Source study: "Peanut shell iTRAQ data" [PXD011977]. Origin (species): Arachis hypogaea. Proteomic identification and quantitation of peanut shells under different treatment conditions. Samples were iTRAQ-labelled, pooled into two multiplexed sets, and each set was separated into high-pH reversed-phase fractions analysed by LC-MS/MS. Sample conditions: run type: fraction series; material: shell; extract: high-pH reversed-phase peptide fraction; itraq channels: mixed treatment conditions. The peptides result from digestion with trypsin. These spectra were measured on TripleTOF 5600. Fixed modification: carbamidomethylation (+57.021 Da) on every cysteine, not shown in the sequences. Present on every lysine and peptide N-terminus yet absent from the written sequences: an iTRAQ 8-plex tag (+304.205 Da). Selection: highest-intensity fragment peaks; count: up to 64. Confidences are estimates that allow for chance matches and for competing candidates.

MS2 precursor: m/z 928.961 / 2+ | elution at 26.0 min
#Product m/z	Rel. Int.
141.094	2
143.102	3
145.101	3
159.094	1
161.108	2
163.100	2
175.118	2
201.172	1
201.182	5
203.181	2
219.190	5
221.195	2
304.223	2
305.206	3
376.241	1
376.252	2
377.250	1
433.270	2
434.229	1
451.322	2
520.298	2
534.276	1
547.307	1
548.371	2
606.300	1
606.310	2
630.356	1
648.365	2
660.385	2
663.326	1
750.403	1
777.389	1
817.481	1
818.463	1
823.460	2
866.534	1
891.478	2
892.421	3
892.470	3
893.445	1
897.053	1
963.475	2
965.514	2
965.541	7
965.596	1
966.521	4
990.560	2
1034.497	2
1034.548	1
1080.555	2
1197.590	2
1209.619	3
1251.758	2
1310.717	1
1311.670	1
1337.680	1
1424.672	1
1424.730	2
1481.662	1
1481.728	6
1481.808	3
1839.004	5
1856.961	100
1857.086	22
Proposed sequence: AGSQEDAAYILMQR
Confidence: highly likely
Formula: C72[13C]7H129N22[15N]O26S | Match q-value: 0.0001 | Source protein: Glutathione synthetase (Ahy_A06g027428, A0A445CNM9) | Species: Arachis hypogaea | Precursor neutral mass: 1855.907 Da
Identified fragments:
1856.961: precursor
1481.728: y13
892.421: b6
433.270: b2
1197.590: b9
175.118: y1
1034.497: b8
520.298: b3
648.365: b4
376.252: b1
1080.555: y9
963.475: b7
660.385: y5
823.460: y6
965.514: y8
547.307: y4
630.356: b4-H2O
1424.672: y12